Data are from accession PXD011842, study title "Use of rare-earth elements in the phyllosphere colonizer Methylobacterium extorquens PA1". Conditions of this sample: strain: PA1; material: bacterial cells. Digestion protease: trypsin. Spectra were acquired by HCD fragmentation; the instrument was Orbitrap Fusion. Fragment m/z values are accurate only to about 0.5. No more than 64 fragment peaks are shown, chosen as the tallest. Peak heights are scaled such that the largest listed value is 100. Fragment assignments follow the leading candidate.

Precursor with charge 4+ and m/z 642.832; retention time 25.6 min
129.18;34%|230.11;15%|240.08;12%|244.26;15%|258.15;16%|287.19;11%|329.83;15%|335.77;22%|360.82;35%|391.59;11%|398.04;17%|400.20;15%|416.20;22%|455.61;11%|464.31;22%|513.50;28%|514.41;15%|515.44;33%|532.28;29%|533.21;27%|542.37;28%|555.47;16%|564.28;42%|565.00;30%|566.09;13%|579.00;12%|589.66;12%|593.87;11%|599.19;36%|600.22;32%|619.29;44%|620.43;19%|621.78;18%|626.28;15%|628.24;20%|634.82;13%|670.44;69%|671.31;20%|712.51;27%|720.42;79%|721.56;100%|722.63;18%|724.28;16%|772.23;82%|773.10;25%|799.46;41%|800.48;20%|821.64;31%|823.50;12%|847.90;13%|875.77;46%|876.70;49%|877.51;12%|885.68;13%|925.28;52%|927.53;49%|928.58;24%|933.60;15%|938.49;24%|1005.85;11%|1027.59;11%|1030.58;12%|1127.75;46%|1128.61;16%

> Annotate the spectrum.
129.18 a1 or y1-H2O; 244.26 y2; 335.77 b7++; 360.82 y7++; 400.20 b8++; 464.31 b9++; 532.28 y5; 542.37 b5; 564.28 b11++ or y12++; 619.29 y6; 620.43 y6 isotope; 670.44 b7; 671.31 b7 isotope; 712.51 b14-H2O++ or y15-H2O++; 720.42 y7; 721.56 y15++ or b14++; 772.23 y16++; 799.46 b8; 800.48 b8 isotope; 821.64 y17++; 875.77 b18++; 876.70 y9 or y18-H2O++; 885.68 y18++; 925.28 b19++; 927.53 b9; 928.58 b9 isotope; 933.60 y10; 1030.58 y11; 1127.75 y12 or b11

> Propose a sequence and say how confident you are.
RLNSAGAEQVTGKEPPGGVTSSNSPK (secure, 99%)